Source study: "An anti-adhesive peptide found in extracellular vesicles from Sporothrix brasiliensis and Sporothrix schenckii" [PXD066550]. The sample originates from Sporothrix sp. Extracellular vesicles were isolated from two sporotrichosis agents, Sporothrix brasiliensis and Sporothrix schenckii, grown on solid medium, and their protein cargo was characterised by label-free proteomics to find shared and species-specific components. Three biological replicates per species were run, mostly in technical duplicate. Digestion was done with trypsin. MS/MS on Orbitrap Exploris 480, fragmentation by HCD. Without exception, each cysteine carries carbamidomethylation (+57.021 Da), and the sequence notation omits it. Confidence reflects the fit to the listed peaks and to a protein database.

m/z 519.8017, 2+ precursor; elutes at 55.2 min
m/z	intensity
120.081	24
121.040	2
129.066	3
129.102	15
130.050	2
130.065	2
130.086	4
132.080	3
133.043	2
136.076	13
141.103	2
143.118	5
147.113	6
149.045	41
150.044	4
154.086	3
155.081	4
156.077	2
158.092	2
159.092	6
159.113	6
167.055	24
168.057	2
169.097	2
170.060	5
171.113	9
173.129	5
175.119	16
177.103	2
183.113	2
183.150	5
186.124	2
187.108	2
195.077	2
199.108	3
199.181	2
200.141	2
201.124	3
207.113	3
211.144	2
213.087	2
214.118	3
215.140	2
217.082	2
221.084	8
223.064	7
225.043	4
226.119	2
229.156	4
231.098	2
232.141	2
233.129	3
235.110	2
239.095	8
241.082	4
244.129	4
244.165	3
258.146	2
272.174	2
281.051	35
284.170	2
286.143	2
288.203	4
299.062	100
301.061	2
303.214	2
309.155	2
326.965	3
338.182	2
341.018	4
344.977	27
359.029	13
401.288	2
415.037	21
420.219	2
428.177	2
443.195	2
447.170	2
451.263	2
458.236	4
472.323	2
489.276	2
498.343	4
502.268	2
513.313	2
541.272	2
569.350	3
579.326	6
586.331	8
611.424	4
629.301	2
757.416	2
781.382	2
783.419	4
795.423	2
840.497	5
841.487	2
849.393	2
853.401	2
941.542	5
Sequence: PTNDLPLIR [90%]
Modified residues: none
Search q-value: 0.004
Specificity: one end was not made by the enzyme
Marked peaks: y1-NH3+ (158.092), a2+ (171.113), y1+ (175.119), b2+ (199.108), y2+ (288.203), y3+ (401.288), b4+ (428.177), y4+ (498.343), y5+ (611.424), y7+ (840.497), y8+ (941.542)